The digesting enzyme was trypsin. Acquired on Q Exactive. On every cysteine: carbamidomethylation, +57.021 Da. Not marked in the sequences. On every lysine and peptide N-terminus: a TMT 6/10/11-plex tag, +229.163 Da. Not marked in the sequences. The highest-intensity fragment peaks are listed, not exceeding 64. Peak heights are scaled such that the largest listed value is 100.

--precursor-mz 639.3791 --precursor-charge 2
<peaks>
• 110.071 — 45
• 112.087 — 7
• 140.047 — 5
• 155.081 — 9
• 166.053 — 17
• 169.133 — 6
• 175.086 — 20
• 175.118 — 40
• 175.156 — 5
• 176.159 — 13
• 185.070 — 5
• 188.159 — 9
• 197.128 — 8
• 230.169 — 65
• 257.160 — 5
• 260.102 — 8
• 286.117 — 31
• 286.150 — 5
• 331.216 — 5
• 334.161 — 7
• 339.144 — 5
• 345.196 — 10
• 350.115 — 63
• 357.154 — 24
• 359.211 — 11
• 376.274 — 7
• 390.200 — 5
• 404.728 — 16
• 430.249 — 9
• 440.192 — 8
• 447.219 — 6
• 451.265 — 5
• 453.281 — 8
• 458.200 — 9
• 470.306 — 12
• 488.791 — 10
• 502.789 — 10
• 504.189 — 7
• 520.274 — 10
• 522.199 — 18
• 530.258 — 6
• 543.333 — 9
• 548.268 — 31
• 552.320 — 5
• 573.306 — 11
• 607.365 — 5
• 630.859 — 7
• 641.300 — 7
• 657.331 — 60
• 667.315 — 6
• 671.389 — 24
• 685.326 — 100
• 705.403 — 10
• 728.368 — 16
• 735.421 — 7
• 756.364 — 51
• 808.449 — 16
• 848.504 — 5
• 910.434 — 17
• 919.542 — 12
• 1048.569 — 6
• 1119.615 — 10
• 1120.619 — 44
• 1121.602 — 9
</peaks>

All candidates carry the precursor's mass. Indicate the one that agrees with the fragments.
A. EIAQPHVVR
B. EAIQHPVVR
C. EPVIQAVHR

Pick B, EAIQHPVVR. b and y ions with a match: 9 for A, 14 for B and 4 for C.

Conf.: secure
Matched peaks: 175.118 = y(1) | 470.306 = y(4) | 607.365 = y(5) | 735.421 = y(6) | 848.504 = y(7) | 919.542 = y(8) | 359.211 = b(1) | 430.249 = b(2) | 543.333 = b(3) | 671.389 = b(4) | 808.449 = b(5) | 404.728 = b(5)++ | 502.789 = b(7)++ | 552.320 = b(8)++ | 257.160 = y(2)-NH3 | 453.281 = y(4)-NH3 | 331.216 = a(1) | 630.859 = prec-NH3++ | 110.071 = immonium H | 112.087 = immonium R-NH3 | 230.169 = cleaved tag